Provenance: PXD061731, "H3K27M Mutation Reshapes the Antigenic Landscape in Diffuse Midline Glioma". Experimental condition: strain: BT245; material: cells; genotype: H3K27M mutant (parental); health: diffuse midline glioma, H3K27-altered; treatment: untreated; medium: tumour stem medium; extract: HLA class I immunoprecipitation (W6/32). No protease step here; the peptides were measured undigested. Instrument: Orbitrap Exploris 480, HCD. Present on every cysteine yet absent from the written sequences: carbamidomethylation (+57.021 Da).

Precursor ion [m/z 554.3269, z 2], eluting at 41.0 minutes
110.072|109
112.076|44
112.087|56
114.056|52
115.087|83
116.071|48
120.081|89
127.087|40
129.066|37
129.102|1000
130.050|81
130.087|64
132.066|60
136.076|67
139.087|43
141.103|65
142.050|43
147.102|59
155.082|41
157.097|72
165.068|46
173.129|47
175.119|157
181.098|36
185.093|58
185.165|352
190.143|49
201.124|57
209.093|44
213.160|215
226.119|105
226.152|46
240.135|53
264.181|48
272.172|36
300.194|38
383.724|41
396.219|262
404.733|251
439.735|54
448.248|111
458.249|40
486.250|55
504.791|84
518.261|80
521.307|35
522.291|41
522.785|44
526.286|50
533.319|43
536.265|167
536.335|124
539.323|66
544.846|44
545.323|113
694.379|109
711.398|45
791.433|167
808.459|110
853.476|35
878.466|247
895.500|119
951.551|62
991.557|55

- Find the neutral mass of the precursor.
  From (m/z − 1.00728) × 2 we get 1106.639 Da.

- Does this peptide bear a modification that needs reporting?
  No modification to report.

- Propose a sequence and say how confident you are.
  {"VLSPPRWPR": "almost certain, 99%"}

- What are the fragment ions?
  a2: 185.165
y6-NH3^2: 396.219
y6^2: 404.733
y7-NH3: 878.466
b2: 213.160
y6-NH3: 791.433
y1: 175.119
p-H2O^2: 545.323
y7^2: 448.248
y6: 808.459
y5-NH3: 694.379
y8^2: 504.791
SP-CO internal: 157.097
SP internal: 185.093
LS internal: 201.124
immonium R-NH3: 112.087
y8-NH3: 991.557
y7-NH3^2: 439.735
LS-CO internal: 173.129
y3: 458.249
b3: 300.194
y2: 272.172

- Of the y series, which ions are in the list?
  y1, y2, y3, y6, y7 and y8.

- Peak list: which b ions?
  b2 and b3.

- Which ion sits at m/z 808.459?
  m/z 808.459 is assigned as y6, that is, the last 6 residues (PPRWPR), charge 1+.

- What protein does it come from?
  Transmembrane 9 superfamily member 2 (TM9SF2, Q99805), residues 7 to 15.